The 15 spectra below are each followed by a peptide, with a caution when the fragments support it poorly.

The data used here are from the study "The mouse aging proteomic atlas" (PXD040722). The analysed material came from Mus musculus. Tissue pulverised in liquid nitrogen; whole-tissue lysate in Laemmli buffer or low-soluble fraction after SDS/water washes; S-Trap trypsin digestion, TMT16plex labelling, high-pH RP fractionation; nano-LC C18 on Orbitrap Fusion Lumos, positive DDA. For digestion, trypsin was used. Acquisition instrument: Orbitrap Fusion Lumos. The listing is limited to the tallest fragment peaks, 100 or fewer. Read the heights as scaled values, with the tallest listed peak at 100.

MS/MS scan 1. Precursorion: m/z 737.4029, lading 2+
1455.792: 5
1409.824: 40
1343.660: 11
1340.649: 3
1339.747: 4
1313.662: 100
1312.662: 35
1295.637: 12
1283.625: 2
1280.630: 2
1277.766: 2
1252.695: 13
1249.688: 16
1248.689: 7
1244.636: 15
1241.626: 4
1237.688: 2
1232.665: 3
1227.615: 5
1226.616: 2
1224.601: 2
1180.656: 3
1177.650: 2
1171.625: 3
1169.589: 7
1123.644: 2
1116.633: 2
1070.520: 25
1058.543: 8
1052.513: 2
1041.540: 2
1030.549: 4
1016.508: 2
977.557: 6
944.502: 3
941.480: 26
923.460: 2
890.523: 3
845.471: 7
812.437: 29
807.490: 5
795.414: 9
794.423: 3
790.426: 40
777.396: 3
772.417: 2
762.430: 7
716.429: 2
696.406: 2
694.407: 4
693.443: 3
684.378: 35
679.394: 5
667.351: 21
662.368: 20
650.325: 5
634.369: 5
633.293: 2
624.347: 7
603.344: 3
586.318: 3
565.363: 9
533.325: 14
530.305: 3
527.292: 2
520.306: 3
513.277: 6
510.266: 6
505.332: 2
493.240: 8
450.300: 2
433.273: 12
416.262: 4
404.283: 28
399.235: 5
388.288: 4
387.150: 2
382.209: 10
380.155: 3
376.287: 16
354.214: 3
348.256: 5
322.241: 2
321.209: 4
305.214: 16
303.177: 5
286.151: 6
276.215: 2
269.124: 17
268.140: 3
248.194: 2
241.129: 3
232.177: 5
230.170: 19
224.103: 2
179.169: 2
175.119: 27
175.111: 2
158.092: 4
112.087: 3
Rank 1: [TMTpro]-VEEQPGNLQR - 0.99
Fragment assignments: R-NH3 immonium = 112.087; y1-NH3 = 158.092; y1 = 175.119; internal PGN = 269.124; y2-NH3 = 286.151; y2 = 303.177; cleaved tag = 305.214; a1 = 376.287; internal PGNL = 382.209; internal EEQ = 387.150; y3-NH3 = 399.235; b1 = 404.283; y3 = 416.262; a2 = 505.332; internal PGNLQ = 510.266; y4-NH3 = 513.277; y4 = 530.305; b2 = 533.325; a3 = 634.369; b3 = 662.368; y6-NH3 = 667.351; y6 = 684.378; a4 = 762.430; b4-H2O = 772.417; b4 = 790.426; y7-NH3 = 795.414; y7 = 812.437; y8 = 941.480; b6 = 944.502; a7 = 1030.549; y9-H2O = 1052.513; b7 = 1058.543; y9 = 1070.520; b8 = 1171.625

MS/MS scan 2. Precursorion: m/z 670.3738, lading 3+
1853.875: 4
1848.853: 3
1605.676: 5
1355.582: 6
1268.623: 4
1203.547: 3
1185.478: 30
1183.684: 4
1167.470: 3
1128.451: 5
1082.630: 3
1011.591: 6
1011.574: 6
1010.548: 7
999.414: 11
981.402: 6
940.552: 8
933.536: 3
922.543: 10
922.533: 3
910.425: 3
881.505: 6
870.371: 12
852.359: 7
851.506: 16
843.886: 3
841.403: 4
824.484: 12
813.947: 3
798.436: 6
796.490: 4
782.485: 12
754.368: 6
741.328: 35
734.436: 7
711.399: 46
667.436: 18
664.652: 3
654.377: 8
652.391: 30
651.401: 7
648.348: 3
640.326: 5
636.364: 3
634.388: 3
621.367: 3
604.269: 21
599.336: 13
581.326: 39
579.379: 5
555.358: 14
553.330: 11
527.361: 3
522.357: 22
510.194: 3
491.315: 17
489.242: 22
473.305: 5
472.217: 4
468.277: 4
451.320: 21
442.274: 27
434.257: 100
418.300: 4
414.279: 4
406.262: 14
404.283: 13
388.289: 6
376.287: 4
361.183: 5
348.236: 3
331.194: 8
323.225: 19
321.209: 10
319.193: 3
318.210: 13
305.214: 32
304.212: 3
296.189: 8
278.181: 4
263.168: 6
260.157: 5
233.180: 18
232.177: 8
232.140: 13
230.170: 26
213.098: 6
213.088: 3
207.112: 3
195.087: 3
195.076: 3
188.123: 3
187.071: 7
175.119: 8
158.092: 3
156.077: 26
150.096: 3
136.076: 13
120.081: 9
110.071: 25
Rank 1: [TMTpro]-HIINSAAAQM[Oxidation]EAK[TMTpro] selected as M+1 - 0.60 or [TMTpro]-HIINSAAAQ[Deamidated]M[Oxidation]EAK[TMTpro] - 0.30
A deamidated peptide is hard to tell from a heavier isotope of the unmodified one.
Fragment assignments, assuming the first: H immonium = 110.071; b2 2+ = 278.181; cleaved tag = 305.214; a1 = 414.279; b1 = 442.274; y1 = 451.320; y2 = 522.357; a2 = 527.361; b2 = 555.358; y3 = 651.401; y4-CH4SO = 734.436; b4 = 782.485; y4 = 798.436; b5-H2O = 851.506; b6-H2O = 922.543; y6-CH4SO = 933.536; b6 = 940.552; b7 = 1011.591; b8 = 1082.630

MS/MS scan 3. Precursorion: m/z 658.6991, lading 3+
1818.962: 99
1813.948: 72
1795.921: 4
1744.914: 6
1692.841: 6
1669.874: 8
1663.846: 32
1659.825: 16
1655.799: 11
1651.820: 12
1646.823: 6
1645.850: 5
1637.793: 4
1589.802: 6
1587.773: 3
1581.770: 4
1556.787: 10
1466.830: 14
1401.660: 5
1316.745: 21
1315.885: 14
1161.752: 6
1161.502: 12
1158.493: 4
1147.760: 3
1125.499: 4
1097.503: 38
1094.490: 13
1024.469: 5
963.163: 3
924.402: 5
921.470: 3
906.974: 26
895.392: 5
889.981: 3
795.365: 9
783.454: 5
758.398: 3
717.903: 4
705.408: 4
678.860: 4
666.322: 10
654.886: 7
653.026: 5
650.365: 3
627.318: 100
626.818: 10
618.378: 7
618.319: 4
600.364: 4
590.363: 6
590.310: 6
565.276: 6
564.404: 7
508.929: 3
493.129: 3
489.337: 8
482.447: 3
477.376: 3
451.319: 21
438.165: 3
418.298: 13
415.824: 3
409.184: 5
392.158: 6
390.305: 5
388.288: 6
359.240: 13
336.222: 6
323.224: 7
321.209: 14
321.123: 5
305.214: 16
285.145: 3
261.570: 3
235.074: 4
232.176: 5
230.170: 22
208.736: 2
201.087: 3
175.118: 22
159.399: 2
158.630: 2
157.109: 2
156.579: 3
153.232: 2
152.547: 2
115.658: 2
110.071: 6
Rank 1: [TMTpro]-LAEK[TMTpro]EETGVAM[Dioxidation]R - 0.90
Fragment assignments: y1-H2O = 157.109; y1 = 175.118; cleaved tag = 305.214; y2-NH3 = 321.123; a1 = 390.305; y3-NH3 = 392.158; y3 = 409.184; b1 = 418.298; b2 = 489.337; y5 = 565.276; b5 2+ = 590.363; b3-H2O = 600.364; b3 = 618.378; p-NH3 3+ = 653.026; b6 2+ = 654.886; y6 = 666.322; y9 2+ = 678.860; b7 2+ = 705.408; b9 2+ = 783.454; y7 = 795.365; y8 = 924.402; b8 = 1466.830; y11 = 1556.787

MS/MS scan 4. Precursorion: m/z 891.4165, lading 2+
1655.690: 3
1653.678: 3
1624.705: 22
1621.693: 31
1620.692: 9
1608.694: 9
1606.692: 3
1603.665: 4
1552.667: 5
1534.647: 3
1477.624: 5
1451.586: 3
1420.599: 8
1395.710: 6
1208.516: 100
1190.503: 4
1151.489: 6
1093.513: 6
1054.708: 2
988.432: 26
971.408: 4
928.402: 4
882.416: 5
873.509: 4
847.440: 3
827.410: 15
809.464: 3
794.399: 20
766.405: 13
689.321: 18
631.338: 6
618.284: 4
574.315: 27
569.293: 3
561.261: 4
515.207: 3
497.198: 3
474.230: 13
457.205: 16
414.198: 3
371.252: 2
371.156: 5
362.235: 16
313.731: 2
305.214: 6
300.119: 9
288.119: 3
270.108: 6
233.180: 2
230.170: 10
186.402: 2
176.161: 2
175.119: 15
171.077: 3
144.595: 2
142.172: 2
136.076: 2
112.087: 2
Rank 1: [TMTpro]-GPDGYP[Oxidation]GEAGSP[Oxidation]GER - 0.70 or none of these - 0.30
Fragment assignments: R-NH3 immonium = 112.087; Y immonium = 136.076; internal P[Oxidation]G = 171.077; y1 = 175.119; internal PDG = 270.108; internal P[Oxidation]GE = 300.119; cleaved tag = 305.214; b1 = 362.235; internal P[Oxidation]GEA = 371.156; y4-NH3 = 457.205; y4 = 474.230; internal P[Oxidation]GEAGS = 515.207; y5 = 561.261; b3 = 574.315; y6 = 618.284; b4 = 631.338; y7 = 689.321; a5 = 766.405; b5 = 794.399; p-H2O 2+ = 882.416; y10-NH3 = 971.408; y10 = 988.432; b8 = 1093.513; y11 = 1151.489; y12-H2O = 1190.503; y12 = 1208.516; y14 = 1420.599

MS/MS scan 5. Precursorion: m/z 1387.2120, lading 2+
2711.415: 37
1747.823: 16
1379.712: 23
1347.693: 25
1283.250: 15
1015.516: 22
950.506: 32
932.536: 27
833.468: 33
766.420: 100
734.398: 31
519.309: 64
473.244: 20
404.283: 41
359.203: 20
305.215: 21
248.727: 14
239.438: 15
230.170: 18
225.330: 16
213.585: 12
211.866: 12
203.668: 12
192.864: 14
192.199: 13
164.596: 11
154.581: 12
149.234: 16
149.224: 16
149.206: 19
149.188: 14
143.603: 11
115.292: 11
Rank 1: [TMTpro]-VDQSVVNSGNLLNDM[Oxidation]TPPVNPSR - 0.90
Fragment assignments: cleaved tag = 305.215; y3 = 359.203; b1 = 404.283; y4 = 473.244; b2 = 519.309; b4 = 734.398; y7 = 766.420; b5 = 833.468; b6 = 932.536; y9-CH4SO = 950.506

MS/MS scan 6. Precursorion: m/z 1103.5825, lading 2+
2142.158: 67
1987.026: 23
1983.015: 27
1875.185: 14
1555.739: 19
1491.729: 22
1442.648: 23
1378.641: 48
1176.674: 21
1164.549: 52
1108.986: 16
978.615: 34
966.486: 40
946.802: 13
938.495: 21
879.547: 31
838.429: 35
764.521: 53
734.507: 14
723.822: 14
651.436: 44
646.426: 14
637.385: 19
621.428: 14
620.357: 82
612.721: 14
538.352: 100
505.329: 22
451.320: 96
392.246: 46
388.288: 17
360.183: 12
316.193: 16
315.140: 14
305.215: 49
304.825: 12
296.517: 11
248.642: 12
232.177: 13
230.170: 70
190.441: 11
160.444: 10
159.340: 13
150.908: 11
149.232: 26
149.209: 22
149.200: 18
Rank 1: [TMTpro]-SLDW[Dioxidation]QM[Oxidation]DVDLLSK[TMTpro] - 0.90
Fragment assignments: cleaved tag = 305.215; b1 = 392.246; y1 = 451.320; b2 = 505.329; y2 = 538.352; b3 = 620.357; y3 = 651.436; y4 = 764.521; b4 = 838.429; y5 = 879.547; a5 = 938.495; b5 = 966.486; y6 = 978.615; b7-CH4SO = 1164.549; y8-CH4SO = 1176.674; b9-CH4SO = 1378.641; b9 = 1442.648; b10-CH4SO = 1491.729; b10 = 1555.739

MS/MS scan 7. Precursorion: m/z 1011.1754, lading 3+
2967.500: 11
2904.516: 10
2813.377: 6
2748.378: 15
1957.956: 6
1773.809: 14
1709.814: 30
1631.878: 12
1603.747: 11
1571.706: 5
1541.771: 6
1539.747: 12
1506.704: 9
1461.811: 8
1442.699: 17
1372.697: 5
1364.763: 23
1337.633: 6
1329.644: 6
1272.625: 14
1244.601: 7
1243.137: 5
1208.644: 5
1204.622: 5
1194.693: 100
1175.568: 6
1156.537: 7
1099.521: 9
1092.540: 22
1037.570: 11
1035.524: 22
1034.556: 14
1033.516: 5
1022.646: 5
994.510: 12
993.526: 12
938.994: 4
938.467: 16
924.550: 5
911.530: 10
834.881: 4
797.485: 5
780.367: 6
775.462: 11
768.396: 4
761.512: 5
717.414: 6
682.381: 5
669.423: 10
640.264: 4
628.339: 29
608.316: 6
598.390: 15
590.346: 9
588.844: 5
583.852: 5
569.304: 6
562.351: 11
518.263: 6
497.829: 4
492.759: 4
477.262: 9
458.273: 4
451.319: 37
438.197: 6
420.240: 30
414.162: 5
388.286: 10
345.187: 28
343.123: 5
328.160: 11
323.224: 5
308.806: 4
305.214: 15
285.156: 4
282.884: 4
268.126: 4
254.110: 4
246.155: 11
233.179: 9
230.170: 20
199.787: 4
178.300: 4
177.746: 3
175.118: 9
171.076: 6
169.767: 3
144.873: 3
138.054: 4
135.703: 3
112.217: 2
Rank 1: [TMTpro]-DGIK[TMTpro]GDP[Oxidation]GPP[Oxidation]GPM[Oxidation]GPP[Oxidation]GGM[Oxidation]P[Oxidation]GLP[Oxidation]GR - 0.45 or [TMTpro]-DGIK[TMTpro]GDP[Oxidation]GPP[Oxidation]GPM[Oxidation]GP[Oxidation]P[Oxidation]GGMP[Oxidation]GLP[Oxidation]GR - 0.10 or [TMTpro]-DGIK[TMTpro]GDP[Oxidation]GPP[Oxidation]GP[Oxidation]MGPP[Oxidation]GGM[Oxidation]P[Oxidation]GLP[Oxidation]GR - 0.10 or none of these - 0.35
The doubt is over which residue is modified.
Fragment assignments, assuming the first: y1 = 175.118; internal P[Oxidation]GP = 268.126; cleaved tag = 305.214; y3-NH3 = 328.160; internal GDP[Oxidation]G = 343.123; y3 = 345.187; b1 = 420.240; internal P[Oxidation]GPP[Oxidation]G = 438.197; y4 = 458.273; b2 = 477.262; a3 = 562.351; b6-H2O 2+ = 588.844; b3 = 590.346; y6 = 628.339; y8-CH4SO = 768.396; y10-CH4SO = 938.467; b4 = 1022.646; y11-CH4SO = 1035.524; y12-CH4SO = 1092.540; y11 = 1099.521; y12 = 1156.537; b6 = 1194.693; b8 = 1364.763; b9 = 1461.811; y16-CH4SO = 1506.704; y17-CH4SO = 1603.747; b11 = 1631.878; y19-CH4SO = 1773.809

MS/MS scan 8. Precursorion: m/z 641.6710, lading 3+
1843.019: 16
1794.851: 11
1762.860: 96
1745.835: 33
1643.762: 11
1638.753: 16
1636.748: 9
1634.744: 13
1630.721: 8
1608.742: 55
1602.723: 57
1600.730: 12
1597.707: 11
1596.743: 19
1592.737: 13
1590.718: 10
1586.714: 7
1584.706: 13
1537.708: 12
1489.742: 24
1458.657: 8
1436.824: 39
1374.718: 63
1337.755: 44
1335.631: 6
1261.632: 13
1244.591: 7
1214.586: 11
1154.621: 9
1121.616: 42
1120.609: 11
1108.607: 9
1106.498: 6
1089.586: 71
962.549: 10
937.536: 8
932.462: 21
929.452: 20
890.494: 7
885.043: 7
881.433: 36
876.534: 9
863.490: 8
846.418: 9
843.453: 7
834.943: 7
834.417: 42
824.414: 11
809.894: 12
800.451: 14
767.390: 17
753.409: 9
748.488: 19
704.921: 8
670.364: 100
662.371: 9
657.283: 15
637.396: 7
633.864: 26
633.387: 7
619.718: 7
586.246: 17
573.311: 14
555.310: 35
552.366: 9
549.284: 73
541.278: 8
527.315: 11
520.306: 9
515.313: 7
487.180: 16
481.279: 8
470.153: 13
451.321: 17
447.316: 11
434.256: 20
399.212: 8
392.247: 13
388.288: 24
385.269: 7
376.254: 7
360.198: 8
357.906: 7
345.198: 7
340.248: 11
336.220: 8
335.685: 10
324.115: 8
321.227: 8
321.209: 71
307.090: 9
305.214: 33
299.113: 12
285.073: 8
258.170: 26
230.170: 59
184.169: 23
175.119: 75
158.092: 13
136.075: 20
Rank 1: [+304.2071]-EDLGDK[+304.2071]AVYC[+45.9877]R - 0.90
Fragment assignments: Y immonium = 136.075; y1-NH3 = 158.092; y1 = 175.119; cleaved tag = 305.214; y2-NH3 = 307.090; y2 = 324.115; b1 = 434.256; y3-NH3 = 470.153; y3 = 487.180; b2 = 549.284; y4 = 586.246; b6 2+ = 633.864; y5 = 657.283; b3 = 662.371; b9 2+ = 800.451; b5 = 834.417; y6 = 1089.586; y8 = 1261.632; b7 = 1337.755; y9 = 1374.718; b8 = 1436.824; y10 = 1489.742

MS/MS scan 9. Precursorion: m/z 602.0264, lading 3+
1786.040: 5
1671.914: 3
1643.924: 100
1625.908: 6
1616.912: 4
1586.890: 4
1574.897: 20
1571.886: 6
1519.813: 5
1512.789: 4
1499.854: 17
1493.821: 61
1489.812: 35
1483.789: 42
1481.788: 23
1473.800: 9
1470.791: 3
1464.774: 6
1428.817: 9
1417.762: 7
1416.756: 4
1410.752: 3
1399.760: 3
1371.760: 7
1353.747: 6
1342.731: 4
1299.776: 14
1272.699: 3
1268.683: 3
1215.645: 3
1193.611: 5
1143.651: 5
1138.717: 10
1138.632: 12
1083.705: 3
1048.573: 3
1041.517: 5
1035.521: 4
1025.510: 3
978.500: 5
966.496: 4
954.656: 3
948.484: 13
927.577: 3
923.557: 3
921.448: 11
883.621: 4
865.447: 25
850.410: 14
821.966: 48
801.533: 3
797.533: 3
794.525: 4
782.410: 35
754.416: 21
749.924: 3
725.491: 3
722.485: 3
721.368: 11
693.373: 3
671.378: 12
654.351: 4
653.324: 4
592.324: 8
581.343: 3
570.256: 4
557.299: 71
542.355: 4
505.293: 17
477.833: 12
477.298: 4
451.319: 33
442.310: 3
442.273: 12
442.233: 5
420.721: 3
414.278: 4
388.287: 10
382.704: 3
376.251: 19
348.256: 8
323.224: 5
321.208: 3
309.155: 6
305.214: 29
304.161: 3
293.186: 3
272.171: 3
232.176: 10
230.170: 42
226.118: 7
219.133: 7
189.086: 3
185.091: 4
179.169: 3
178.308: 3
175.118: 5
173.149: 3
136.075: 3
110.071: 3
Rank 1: [TMTpro]-AESEEAK[TMTpro]K[TMTpro] - 0.99
Fragment assignments: cleaved tag = 305.214; a1 = 348.256; b1 = 376.251; y2 2+ = 442.310; y1 = 451.319; a2 = 477.298; y3 2+ = 477.833; b2 = 505.293; y4 2+ = 542.355; b3 = 592.324; a4 = 693.373; b4 = 721.368; b5 = 850.410; y2 = 883.621; b6 = 921.448; y3 = 954.656; y4 = 1083.705; y6 = 1299.776; b7 = 1353.747; y7 = 1428.817

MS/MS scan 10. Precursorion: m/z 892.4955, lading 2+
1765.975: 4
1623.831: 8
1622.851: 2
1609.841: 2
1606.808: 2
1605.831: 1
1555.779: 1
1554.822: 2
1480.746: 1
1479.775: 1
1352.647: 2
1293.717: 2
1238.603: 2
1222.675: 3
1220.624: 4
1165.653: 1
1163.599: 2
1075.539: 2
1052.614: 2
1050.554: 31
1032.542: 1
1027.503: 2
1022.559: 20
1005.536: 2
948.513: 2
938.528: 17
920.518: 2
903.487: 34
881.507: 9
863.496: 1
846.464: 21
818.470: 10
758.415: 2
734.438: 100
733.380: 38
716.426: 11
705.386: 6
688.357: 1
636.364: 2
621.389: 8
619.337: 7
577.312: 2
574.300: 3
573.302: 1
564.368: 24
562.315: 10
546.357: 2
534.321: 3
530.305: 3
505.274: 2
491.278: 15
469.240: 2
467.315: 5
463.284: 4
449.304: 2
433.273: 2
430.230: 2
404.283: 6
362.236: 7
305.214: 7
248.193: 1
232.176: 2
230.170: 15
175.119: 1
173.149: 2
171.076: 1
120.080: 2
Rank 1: [TMTpro]-GEAGNIGFP[Oxidation]GP[Oxidation]K[TMTpro] - 0.90
Fragment assignments: F immonium = 120.080; internal P[Oxidation]G = 171.076; cleaved tag = 305.214; b1 = 362.236; a2 = 463.284; b2 = 491.278; a3 = 534.321; y2-H2O = 546.357; b3 = 562.315; y2 = 564.368; b4 = 619.337; y3 = 621.389; a5 = 705.386; y4-H2O = 716.426; b5 = 733.380; y4 = 734.438; a6 = 818.470; b6 = 846.464; y5 = 881.507; b7 = 903.487; y6 = 938.528; a8 = 1022.559; b8-H2O = 1032.542; b8 = 1050.554; b9 = 1163.599; y8 = 1165.653; b10 = 1220.624; y9 = 1222.675; y10 = 1293.717

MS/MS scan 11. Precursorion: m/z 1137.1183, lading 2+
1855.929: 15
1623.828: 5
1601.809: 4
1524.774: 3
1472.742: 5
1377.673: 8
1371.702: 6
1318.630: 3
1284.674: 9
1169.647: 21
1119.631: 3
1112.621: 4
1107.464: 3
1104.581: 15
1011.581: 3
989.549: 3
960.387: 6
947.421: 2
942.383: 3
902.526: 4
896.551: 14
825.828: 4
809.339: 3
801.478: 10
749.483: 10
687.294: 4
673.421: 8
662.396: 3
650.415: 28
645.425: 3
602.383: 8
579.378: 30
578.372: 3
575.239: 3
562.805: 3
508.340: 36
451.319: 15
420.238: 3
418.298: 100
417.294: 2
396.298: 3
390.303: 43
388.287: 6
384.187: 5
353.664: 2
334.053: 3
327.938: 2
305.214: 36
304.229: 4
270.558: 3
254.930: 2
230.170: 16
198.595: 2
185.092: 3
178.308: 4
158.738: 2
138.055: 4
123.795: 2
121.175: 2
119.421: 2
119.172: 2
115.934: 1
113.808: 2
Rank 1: [TMTpro]-LPSAQTSN[Deamidated]GTDFVAAGK[TMTpro] - 0.99
Fragment assignments: internal PS = 185.092; cleaved tag = 305.214; internal PSAQ = 384.187; a1 = 390.303; b1 = 418.298; y1 = 451.319; y2 = 508.340; y3 = 579.378; b3 = 602.383; a4 = 645.425; y4 = 650.415; b4 = 673.421; y5 = 749.483; b5 = 801.478; y6 = 896.551; b6 = 902.526; b7 = 989.549; y7 = 1011.581; b8 = 1104.581; y8 = 1112.621; y9 = 1169.647; y10 = 1284.674; y11 = 1371.702; b11 = 1377.673; y12 = 1472.742; b13 = 1623.828; y16 = 1855.929

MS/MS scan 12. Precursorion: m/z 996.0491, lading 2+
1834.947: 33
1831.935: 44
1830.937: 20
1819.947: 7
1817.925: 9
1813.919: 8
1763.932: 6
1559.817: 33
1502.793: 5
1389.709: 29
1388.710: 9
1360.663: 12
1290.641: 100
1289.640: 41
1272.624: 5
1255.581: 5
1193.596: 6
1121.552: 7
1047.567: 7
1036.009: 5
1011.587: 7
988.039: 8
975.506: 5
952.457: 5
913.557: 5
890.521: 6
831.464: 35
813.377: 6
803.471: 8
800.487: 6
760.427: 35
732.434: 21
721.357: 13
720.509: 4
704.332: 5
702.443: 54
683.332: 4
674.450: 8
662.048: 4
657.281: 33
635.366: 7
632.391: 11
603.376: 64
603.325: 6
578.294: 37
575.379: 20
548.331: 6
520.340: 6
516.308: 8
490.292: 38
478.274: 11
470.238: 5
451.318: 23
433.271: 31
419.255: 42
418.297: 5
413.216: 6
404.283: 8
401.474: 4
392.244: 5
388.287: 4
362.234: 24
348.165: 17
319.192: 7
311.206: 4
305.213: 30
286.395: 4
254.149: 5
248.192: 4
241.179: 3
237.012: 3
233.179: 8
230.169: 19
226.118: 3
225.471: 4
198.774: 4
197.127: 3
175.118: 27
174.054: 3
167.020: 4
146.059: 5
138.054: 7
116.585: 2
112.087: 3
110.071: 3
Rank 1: [TMTpro]-QGIVPAGLTENELW[Trp->Kynurenin]R - 0.90
Fragment assignments: R-NH3 immonium = 112.087; y1 = 175.118; internal PAG = 226.118; cleaved tag = 305.213; y2-NH3 = 348.165; b1 = 433.271; y3 = 478.274; b2 = 490.292; a3 = 575.379; b3 = 603.376; a4 = 674.450; b4 = 702.443; y5-NH3 = 704.332; y5 = 721.357; y9 = 1121.552; y11-NH3 = 1272.624; y11 = 1289.640; y12 = 1388.710

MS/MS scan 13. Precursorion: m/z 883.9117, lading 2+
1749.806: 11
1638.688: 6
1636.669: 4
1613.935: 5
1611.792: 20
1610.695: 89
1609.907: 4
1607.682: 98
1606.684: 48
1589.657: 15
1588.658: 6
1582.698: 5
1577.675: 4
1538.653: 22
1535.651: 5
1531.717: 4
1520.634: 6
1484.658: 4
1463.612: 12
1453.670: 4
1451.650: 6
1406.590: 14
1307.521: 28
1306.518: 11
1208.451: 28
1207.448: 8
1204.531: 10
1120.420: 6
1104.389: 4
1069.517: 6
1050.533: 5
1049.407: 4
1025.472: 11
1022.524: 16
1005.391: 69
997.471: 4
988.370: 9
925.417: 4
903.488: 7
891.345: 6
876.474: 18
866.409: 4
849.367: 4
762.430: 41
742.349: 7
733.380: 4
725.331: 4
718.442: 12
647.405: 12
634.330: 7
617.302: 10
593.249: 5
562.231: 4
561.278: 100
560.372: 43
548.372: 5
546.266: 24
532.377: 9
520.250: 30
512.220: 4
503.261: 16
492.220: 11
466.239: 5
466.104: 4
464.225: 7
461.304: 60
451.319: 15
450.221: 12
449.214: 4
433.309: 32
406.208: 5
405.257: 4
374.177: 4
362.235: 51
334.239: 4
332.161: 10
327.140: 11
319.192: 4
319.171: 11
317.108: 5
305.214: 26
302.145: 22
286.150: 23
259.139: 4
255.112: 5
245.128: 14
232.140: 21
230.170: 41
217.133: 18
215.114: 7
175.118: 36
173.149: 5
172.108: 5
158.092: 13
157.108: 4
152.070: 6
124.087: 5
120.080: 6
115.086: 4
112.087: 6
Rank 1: unassigned

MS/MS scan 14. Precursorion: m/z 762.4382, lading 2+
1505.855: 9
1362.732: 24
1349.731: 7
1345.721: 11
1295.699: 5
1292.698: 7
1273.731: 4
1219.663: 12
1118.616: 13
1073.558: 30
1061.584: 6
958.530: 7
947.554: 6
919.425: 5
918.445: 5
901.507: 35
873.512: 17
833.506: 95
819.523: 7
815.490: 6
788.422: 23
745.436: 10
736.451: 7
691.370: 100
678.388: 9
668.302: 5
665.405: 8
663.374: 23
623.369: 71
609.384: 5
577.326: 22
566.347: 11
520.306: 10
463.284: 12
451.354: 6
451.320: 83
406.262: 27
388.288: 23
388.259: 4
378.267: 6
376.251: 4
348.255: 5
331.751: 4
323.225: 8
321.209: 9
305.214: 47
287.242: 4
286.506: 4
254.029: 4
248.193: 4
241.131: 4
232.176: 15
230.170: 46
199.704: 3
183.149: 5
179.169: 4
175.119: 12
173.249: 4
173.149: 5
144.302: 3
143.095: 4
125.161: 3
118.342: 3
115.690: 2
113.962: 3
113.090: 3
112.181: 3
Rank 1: [TMTpro]-TGGGNPIGDK[TMTpro] - 0.99
Fragment assignments: cleaved tag = 305.214; a1 = 378.267; b1 = 406.262; y1 = 451.320; b2 = 463.284; b3 = 520.306; y2 = 566.347; b4 = 577.326; y3 = 623.369; a5 = 663.374; b5 = 691.370; y4 = 736.451; b6 = 788.422; y5-H2O = 815.490; y5 = 833.506; a7 = 873.512; b7 = 901.507; y6 = 947.554; b8 = 958.530; y8 = 1061.584; b9 = 1073.558; y9 = 1118.616

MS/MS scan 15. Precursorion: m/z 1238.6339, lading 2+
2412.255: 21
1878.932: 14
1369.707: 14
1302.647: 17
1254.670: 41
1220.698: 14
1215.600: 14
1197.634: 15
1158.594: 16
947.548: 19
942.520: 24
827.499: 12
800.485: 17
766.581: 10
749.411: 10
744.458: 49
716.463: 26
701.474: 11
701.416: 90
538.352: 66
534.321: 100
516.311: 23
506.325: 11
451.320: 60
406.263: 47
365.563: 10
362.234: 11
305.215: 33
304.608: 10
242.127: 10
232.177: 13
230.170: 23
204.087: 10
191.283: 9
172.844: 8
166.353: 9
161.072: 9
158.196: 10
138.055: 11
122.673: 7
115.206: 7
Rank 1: [TMTpro]-TQPIM[Oxidation]DTDGSYFVYSK[TMTpro] - 0.99
Fragment assignments: cleaved tag = 305.215; b1 = 406.263; y1 = 451.320; a2 = 506.325; b2-H2O = 516.311; b2 = 534.321; y2 = 538.352; y3 = 701.416; a4 = 716.463; b4 = 744.458; y4 = 800.485; b5-CH4SO = 827.499; b6-CH4SO = 942.520; y5 = 947.548; b8-CH4SO = 1158.594; y8 = 1254.670; b10-CH4SO = 1302.647; y9 = 1369.707